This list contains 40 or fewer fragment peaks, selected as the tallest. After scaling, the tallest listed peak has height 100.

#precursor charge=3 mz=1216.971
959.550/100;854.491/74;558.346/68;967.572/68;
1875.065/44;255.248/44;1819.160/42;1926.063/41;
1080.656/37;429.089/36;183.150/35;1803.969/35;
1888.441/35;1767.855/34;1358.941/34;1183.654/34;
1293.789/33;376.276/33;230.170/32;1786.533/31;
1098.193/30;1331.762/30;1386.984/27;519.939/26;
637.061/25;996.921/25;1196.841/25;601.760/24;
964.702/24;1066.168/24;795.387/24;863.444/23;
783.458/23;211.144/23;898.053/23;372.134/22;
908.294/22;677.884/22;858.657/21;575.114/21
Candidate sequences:
1) [TMT6plex]-TNLPQALLNYDC[Carbamidomethyl]SNPIFGQTVNPC[Carbamidomethyl]NVLK[TMT6plex] | good, 90%
Molecular formula: C155[13C]8H260N40[15N]2O48S2
Monoisotopic mass: 3647.8846 Da
Intensity explained: 33%
Taxon: Cyprinodon variegatus
Residues whose order the peaks leave open: T1-L3, P4-Q5, N9-N22, P23-L27
Peak labels: 230.170 tag ion, 372.134 internal NPC[Carbamidomethyl], 376.276 y1, 558.346 b3, 783.458 b5, 854.491 b6, 959.550 y6, 967.572 b7, 1080.656 b8

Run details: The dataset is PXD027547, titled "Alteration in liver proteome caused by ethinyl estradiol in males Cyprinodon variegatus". Sampled organism(s): Cyprinodon variegatus. Proteolysis was carried out with trypsin. Measured on LTQ Orbitrap Elite.